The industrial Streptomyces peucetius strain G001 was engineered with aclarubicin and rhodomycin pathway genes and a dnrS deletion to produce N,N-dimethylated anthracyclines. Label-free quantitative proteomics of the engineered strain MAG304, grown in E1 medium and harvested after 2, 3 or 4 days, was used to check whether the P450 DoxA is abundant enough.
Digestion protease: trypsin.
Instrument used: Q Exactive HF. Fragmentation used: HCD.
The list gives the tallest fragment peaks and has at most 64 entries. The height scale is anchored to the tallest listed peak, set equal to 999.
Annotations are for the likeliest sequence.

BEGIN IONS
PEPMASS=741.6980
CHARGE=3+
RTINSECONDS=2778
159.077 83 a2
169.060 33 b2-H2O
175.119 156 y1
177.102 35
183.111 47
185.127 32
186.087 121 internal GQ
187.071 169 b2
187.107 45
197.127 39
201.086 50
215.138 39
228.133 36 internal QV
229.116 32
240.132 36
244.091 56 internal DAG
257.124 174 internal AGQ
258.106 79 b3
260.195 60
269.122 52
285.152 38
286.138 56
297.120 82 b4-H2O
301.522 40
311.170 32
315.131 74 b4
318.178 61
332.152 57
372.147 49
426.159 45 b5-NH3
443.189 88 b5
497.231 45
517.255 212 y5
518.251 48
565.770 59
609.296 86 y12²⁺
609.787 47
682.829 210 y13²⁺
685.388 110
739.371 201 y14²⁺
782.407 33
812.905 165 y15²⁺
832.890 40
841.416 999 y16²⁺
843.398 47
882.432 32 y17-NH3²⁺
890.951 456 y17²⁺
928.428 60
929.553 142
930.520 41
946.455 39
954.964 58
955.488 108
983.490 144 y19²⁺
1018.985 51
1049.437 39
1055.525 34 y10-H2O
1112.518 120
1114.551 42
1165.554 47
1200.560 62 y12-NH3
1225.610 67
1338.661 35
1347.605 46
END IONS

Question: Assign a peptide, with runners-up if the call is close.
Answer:
  ADAGQVGFLFSGQGSQRPGMGR, 99%